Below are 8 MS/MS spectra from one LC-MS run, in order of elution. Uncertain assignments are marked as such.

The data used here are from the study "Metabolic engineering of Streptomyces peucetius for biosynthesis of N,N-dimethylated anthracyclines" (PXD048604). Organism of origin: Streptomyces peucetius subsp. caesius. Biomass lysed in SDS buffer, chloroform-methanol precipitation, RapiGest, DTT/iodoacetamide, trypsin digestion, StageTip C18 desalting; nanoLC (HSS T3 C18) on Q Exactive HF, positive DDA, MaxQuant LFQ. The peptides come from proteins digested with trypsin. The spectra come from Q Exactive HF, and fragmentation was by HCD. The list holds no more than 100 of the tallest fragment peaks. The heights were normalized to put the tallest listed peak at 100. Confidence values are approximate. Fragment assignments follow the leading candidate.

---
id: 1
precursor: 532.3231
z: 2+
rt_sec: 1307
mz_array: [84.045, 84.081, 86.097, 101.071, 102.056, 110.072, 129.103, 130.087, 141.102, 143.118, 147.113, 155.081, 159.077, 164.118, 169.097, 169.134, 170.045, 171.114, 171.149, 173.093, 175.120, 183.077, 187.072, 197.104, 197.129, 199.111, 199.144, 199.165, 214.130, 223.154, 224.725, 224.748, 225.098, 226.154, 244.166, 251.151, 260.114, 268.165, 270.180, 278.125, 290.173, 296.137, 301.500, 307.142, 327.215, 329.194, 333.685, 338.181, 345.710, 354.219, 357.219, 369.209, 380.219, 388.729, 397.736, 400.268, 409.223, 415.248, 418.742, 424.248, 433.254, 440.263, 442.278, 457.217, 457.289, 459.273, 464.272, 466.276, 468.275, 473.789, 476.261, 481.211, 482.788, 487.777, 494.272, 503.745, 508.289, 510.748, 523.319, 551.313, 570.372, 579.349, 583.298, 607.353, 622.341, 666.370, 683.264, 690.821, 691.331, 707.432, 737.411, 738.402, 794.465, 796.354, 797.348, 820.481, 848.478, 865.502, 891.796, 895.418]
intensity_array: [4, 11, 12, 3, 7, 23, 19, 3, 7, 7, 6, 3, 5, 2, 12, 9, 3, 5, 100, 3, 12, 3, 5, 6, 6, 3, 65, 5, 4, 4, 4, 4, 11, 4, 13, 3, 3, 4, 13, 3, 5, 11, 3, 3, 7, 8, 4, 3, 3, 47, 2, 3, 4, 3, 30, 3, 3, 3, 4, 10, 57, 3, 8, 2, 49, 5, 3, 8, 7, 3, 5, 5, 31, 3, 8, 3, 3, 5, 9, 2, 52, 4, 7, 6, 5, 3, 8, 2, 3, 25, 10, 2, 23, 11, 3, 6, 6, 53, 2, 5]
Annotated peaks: 171.15 is a2; 199.14 is b2; 433.25 is y8++; 865.50 is y8; 570.37 is y5; 457.29 is y4; 354.22 is y6++; 482.79 is y9++; 397.74 is y7++; 707.43 is y6; 794.47 is y7; 110.07 is Imm-H; 129.10 is y1-H2O; 244.17 is y2; 270.18 is b3; 86.10 is Imm-L/I; 225.10 is internal SH; 84.08 is Imm-K-NH3; 296.14 is internal ASH; 424.25 is y8-H2O++; 523.32 is precursor-H2O++; 494.27 is b5; 466.28 is a5; 143.12 is internal VA-CO; 327.22 is internal LGR; 147.11 is y1; 820.48 is b8; 607.35 is b6; 197.10 is internal SH-CO; 848.48 is y8-NH3; 159.08 is internal AS; 476.26 is b5-H2O; 171.11 is internal VA; 459.27 is b9++; 223.15 is internal HL-CO; 214.13 is internal GR; 226.15 is y2-H2O; 409.22 is internal ASHL; 338.18 is internal SHL; 440.26 is y4-NH3; 345.71 is y6-NH3++; 278.13 is internal ASH-H2O; 130.09 is y1-NH3; 388.73 is y7-H2O++; 251.15 is internal HL; 400.27 is y3; 464.27 is internal HLGR
Possible identities:
  VVASHLGRPK: 99%

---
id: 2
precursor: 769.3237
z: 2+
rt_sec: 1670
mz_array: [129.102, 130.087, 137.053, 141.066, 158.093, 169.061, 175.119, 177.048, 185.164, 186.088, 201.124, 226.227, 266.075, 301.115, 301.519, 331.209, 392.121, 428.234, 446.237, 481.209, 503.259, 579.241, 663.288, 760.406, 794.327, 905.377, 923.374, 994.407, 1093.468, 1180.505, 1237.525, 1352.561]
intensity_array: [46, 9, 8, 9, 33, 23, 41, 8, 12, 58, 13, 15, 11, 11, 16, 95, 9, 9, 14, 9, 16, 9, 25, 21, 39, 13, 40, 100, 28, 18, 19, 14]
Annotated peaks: 994.41 is y9; 331.21 is y3; 186.09 is b2; 175.12 is y1; 923.37 is y8; 794.33 is y7; 158.09 is a2; 1093.47 is y10; 663.29 is y6; 169.06 is b2-NH3; 1237.53 is y12; 1180.51 is y11; 503.26 is y5; 1352.56 is y13; 446.24 is y4; 301.12 is b3
Possible identities:
  NADGSVAEMC(cam)GN(deam)GVR: 99%

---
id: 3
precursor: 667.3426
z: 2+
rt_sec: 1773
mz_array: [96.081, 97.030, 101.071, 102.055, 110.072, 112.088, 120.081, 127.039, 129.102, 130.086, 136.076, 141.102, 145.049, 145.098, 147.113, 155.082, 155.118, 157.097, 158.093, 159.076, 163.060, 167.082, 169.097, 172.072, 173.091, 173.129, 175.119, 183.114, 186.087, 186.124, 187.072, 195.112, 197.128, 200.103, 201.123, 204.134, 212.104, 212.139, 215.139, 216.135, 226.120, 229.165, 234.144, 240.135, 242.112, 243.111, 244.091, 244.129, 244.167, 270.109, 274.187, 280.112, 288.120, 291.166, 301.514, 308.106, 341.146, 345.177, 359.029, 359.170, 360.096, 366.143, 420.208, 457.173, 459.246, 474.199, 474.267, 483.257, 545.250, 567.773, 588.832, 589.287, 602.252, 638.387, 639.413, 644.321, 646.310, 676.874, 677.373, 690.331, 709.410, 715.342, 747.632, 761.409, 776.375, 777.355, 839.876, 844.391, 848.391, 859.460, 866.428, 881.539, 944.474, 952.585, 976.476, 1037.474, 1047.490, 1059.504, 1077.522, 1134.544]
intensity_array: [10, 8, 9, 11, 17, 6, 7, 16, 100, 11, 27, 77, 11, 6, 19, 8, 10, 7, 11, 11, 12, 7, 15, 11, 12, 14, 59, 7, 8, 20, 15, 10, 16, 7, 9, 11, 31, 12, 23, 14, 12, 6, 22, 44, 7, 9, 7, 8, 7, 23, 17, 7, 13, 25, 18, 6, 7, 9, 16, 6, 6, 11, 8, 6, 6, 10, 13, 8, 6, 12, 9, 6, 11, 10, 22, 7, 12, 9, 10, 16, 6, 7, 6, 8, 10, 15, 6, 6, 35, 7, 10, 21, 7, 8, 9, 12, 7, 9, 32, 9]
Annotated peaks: 129.10 is y1-H2O; 234.14 is y2; 147.11 is y1; 216.14 is y2-H2O; 567.77 is y9++; 1037.47 is y8; 130.09 is y1-NH3; 776.38 is y6; 101.07 is Imm-Q; 1134.54 is y9; 420.21 is y3; 644.32 is y5-NH3; 120.08 is Imm-F; 183.11 is b2-NH3
Possible identities:
  KAPNFDQLE(cam)SK: 20%
  (cam)-KAPNFDQLESK: 10%
  K(cam)APNFDQLESK: 10%

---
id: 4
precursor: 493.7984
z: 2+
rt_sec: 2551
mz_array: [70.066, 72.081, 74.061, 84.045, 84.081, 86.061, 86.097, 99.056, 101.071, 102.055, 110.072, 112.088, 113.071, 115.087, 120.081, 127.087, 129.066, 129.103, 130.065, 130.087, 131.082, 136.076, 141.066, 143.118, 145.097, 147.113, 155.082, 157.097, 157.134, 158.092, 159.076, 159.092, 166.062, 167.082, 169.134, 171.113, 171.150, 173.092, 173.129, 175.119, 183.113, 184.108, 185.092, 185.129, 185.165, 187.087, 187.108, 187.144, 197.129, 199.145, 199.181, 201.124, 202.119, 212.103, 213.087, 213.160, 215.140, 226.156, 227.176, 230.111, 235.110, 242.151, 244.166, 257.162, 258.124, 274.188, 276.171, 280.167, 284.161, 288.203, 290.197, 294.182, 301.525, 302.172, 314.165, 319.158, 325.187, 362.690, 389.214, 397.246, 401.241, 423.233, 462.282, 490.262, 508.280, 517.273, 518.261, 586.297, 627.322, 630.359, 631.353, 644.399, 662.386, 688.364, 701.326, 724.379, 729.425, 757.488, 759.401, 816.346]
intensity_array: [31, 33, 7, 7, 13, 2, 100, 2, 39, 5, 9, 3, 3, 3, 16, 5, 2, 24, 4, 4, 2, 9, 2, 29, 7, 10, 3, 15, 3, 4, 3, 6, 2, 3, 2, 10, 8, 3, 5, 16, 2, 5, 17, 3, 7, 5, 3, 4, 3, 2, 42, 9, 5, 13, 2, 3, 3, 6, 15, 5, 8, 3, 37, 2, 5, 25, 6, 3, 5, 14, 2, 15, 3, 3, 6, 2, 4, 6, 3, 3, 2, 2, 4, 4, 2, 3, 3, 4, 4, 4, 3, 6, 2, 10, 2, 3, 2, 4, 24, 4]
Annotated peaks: 86.10 is Imm-L/I; 101.07 is a1; 244.17 is y2; 72.08 is Imm-V; 70.07 is Imm-P; 129.10 is y1-H2O; 84.08 is Imm-K-NH3; 212.10 is b2-H2O; 147.11 is y1; 74.06 is Imm-T; 226.16 is y2-H2O; 644.40 is y6; 230.11 is b2; 284.16 is internal LTS-H2O; 202.12 is a2; 130.09 is y1-NH3; 757.49 is y7; 325.19 is b3-H2O; 302.17 is internal LTS; 397.25 is internal SLVP; 401.24 is internal TSLV; 129.07 is b1
Possible identities:
  (cam)-ATLTSLVPK: 55%

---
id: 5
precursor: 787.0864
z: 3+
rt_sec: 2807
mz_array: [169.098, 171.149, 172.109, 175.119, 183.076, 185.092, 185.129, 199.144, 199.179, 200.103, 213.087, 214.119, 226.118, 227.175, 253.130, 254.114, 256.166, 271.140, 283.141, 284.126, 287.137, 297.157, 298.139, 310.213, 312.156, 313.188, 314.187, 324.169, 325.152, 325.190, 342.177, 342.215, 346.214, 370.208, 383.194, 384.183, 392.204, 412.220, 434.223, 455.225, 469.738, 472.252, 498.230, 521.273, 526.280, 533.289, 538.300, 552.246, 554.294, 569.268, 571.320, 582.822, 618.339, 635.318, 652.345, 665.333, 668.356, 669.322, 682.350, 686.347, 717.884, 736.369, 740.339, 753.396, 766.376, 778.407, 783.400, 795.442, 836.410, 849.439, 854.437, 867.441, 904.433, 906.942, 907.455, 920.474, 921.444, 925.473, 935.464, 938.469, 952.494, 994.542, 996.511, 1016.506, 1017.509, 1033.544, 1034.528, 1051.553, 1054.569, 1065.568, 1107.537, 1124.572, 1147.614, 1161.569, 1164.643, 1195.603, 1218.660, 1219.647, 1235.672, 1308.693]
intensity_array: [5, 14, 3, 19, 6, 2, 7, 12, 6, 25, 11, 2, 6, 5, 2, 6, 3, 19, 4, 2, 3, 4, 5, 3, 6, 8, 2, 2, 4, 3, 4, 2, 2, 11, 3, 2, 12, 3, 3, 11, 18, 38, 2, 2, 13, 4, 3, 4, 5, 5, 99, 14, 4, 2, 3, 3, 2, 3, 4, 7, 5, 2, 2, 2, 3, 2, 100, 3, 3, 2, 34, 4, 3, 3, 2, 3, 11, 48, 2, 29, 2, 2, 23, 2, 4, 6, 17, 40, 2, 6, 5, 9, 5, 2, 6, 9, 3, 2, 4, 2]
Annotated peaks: 783.40 is y7; 571.32 is y5; 925.47 is y9; 1051.55 is b11; 472.25 is y4; 854.44 is y8; 938.47 is b10; 200.10 is internal AQ; 996.51 is y10; 271.14 is internal VGN; 175.12 is y1; 1034.53 is b11-NH3; 171.15 is a2; 392.20 is y7++; 199.14 is b2; 455.23 is y4-NH3; 213.09 is internal PD; 370.21 is b4; 921.44 is b10-NH3; 1124.57 is y11; 1195.60 is y12; 313.19 is internal IAQ; 185.13 is internal AL; 686.35 is y6; 312.16 is internal PDV; 1164.64 is b12; 1033.54 is b11-H2O; 199.18 is internal LI-CO; 1107.54 is y11-NH3; 227.18 is internal LI; 1147.61 is b12-NH3; 554.29 is y5-NH3; 298.14 is internal PAE; 169.10 is internal PA; 569.27 is internal PANTNA; 867.44 is b9; 1235.67 is b13; 283.14 is internal NPA; 342.18 is internal AQAA; 766.38 is y7-NH3; 172.11 is internal AQ-CO; 256.17 is b3; 652.35 is b7; 287.14 is y2-NH3; 538.30 is b6; 383.19 is y7-H2O++; 669.32 is y6-NH3; 342.22 is a4; 521.27 is b6-NH3; 284.13 is internal APD; 1308.69 is y13; 907.46 is y9-H2O; 185.09 is internal PD-CO; 214.12 is internal AAA; 736.37 is b8-NH3; 635.32 is b7-NH3; 753.40 is b8; 498.23 is internal PANTN
Possible identities:
  VVGNPANTNALIAQAAAPDVPAER: 99%

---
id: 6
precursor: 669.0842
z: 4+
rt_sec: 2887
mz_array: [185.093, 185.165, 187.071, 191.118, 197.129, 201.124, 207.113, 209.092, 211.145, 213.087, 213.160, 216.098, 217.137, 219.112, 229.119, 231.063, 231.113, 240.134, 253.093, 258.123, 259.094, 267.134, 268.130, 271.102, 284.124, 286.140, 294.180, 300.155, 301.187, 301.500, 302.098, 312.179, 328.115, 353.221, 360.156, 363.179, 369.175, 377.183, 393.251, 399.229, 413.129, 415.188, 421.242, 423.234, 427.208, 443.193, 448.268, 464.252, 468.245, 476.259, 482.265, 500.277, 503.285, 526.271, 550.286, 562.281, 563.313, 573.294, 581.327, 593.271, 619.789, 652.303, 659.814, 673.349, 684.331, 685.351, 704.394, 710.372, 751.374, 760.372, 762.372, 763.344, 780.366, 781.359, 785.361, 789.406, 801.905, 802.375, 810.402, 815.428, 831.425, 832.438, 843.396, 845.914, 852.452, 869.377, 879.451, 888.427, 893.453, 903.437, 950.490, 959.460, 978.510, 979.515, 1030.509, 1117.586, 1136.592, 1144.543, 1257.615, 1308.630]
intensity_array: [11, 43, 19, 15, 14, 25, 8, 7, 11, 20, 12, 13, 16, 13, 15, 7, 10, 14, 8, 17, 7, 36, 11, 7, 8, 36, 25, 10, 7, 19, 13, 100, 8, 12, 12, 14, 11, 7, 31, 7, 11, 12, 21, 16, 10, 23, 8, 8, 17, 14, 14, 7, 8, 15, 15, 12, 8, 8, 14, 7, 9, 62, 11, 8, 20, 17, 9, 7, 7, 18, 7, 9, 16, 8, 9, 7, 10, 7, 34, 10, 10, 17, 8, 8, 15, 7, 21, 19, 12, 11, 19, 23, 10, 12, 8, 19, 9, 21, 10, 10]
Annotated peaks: 312.18 is y2; 810.40 is y16++; 959.46 is y9; 1144.54 is y11; 421.24 is b4-H2O; 888.43 is y8; 760.37 is y6; 526.27 is y4; 550.29 is b5-H2O; 476.26 is internal PGAHI; 363.18 is internal PGAH; 302.10 is internal ADD; 216.10 is internal GAS; 893.45 is y18-H2O++; 427.21 is y3; 300.16 is internal VEA; 831.43 is y7; 1257.62 is y12; 801.91 is y16-NH3++; 1030.51 is y10; 673.35 is y5; 845.91 is y17++; 869.38 is b8; 209.09 is b2-H2O
Possible identities:
  EPLVEADDLAPGAHINAAGASFVDHR selected as M+1: 99%

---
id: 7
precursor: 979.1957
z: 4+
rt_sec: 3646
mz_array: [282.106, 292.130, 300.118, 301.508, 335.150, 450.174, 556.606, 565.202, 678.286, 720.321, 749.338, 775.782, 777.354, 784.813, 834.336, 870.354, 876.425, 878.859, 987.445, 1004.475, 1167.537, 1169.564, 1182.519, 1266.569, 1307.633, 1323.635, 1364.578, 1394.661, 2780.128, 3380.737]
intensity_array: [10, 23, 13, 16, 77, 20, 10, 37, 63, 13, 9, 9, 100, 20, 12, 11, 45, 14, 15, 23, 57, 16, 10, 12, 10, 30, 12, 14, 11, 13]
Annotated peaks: 777.35 is y6; 335.15 is y2; 678.29 is y5; 1167.54 is y9; 876.43 is y7; 565.20 is y4; 1323.64 is y11; 1004.48 is y8; 292.13 is internal YQ; 784.81 is b15-H2O++; 450.17 is y3; 987.45 is y8-NH3; 1394.66 is y12; 878.86 is b17++; 300.12 is internal PDS; 834.34 is b16-H2O++; 1364.58 is b27-NH3++; 870.35 is b8; 282.11 is internal PDS-H2O
Possible identities:
  TSGHM(ox)WGPDGQEADTVAVLPDSSYAGVYQVVIDDC(cam)R selected as M+2: 90%

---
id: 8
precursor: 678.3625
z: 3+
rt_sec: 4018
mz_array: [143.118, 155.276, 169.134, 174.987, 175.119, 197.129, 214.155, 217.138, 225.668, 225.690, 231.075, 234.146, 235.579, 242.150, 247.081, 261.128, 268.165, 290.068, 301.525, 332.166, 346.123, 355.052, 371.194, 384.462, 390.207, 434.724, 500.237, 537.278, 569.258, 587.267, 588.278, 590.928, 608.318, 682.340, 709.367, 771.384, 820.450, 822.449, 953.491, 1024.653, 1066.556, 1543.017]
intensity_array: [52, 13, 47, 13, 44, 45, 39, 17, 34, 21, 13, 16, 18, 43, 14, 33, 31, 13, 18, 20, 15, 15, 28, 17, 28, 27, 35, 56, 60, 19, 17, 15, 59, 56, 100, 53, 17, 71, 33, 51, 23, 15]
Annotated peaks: 709.37 is y6; 822.45 is y7; 569.26 is b5-H2O; 608.32 is y5; 682.34 is b6-H2O; 537.28 is y4; 771.38 is b7; 143.12 is a1; 169.13 is internal PV-CO; 197.13 is internal PV; 175.12 is y1; 242.15 is b2; 214.16 is a2; 500.24 is b4; 953.49 is y8; 268.17 is internal APV; 390.21 is y3; 371.19 is b3; 587.27 is b5; 346.12 is internal EES
Possible identities:
  (cam)-IAEESIAPVLMLTAFSQR: 75%